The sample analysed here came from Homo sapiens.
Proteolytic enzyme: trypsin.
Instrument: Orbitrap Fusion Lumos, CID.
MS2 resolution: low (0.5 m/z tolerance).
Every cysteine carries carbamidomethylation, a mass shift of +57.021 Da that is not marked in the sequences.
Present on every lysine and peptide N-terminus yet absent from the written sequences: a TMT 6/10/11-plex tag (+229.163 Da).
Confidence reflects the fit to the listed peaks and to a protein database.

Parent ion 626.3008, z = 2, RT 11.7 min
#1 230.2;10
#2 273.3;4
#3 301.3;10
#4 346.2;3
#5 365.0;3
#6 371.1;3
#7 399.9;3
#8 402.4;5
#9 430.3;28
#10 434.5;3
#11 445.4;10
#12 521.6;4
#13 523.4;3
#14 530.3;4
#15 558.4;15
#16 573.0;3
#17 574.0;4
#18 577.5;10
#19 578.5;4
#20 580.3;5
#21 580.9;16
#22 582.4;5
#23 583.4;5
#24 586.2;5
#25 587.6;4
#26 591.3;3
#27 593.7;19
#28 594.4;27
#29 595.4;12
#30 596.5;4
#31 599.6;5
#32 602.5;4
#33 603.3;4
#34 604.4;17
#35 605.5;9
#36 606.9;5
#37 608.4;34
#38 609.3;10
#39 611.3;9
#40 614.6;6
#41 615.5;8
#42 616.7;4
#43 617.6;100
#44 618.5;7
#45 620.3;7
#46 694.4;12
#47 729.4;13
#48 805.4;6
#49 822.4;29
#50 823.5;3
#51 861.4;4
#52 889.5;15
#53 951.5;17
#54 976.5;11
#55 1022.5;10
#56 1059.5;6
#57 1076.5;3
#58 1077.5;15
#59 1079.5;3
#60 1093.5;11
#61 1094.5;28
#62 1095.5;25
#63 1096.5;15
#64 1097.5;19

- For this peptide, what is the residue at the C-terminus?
  That is arginine (R).

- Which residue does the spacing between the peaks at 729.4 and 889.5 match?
  The gap equals 160.1 and corresponds to cysteine (C) with carbamidomethylation, which has a residue mass of 160.0.

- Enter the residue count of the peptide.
  9 amino acid residues.

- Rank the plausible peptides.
  AEQGNCSTR
Confidence: almost certain

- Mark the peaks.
  523.4 [y4], 694.4 [y6], 822.4 [y7], 951.5 [y8], 301.3 [b1], 430.3 [b2], 558.4 [b3], 615.5 [b4], 729.4 [b5], 889.5 [b6], 976.5 [b7], 1077.5 [b8], 346.2 [y3-NH3], 620.3 [y5-NH3], 805.4 [y7-NH3], 1059.5 [b8-H2O], 273.3 [a1], 402.4 [a2], 530.3 [a3], 617.6 [parent-H2O++], 616.7 [b4 13C], 823.5 [y7 13C]

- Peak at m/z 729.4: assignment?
  The peak at m/z 729.4 is b5: the first 5 residues (AEQGN), charge 1+.